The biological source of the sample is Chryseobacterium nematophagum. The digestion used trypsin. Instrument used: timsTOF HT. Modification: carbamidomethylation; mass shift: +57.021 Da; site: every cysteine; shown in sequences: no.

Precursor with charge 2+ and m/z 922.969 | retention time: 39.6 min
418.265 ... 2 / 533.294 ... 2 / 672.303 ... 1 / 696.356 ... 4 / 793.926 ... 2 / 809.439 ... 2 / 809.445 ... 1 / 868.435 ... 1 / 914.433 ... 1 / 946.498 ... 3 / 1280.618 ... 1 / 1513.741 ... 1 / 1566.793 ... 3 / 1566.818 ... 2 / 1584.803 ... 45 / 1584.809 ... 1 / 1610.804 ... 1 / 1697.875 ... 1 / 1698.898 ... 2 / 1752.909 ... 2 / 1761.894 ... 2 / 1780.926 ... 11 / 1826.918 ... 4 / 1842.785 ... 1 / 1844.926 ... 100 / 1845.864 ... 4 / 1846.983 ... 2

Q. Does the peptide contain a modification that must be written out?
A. Modified: yes (oxidation on M1).

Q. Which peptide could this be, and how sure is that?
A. M[+15.9949]LPGEQNLHIYDLASK (confident, 99%)

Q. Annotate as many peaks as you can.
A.
y4	418.27
y5	533.29
y6	696.36
y7	809.44
y8	946.50
y14	1584.80
y15	1697.88
b6	672.30
y14-18	1566.79
parent	1844.93

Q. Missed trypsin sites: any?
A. No site was missed.

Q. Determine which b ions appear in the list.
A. b6.